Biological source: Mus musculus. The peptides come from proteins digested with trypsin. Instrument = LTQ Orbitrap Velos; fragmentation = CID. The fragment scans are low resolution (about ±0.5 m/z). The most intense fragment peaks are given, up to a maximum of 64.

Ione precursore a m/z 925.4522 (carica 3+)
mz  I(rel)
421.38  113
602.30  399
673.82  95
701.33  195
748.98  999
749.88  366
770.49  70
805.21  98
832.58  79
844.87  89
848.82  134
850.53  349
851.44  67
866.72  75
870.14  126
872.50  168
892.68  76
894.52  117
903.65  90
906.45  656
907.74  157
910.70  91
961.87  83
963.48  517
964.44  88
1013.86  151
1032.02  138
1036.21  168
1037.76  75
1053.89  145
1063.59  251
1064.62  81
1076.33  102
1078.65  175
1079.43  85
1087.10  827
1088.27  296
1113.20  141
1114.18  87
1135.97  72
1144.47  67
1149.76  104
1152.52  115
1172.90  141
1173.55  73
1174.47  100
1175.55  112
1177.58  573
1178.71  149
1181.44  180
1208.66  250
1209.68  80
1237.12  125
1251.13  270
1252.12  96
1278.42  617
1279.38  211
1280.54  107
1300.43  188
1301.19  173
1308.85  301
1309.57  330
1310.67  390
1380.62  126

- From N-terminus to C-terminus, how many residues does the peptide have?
  Its length is 22 residues.

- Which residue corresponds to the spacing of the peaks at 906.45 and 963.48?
  A residue mass of 57.02, that of glycine (G), matches the observed gap of 57.03.

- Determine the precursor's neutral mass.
  The m/z less the proton mass (1.00728), all multiplied by 3, is 2773.335 Da.

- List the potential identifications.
  1. (+229.16)-EAGDVC(+125.05)YADVYRDGTGVVEFVR: 99%

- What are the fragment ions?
  602.30 (b4+), 701.33 (b5+), 748.98 (y13++), 848.82 (b12++), 906.45 (y8+), 963.48 (y9+), 964.44 (y9+ isotope), 1013.86 (b16++), 1037.76 (y17++), 1063.59 (b17++), 1078.65 (y10+ or y18-NH3++), 1087.10 (y18++), 1113.20 (b18++), 1144.47 (y19++), 1172.90 (y20++), 1177.58 (b19++), 1208.66 (y21++), 1251.13 (b20++), 1278.42 (b9+), 1279.38 (b9+ isotope), 1380.62 (y12-NH3+)

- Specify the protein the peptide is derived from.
  Serine/arginine-rich splicing factor 1 (Srsf1, Q6PDM2), residues 143 to 164.

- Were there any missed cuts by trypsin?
  1, on the C-terminal side of R12.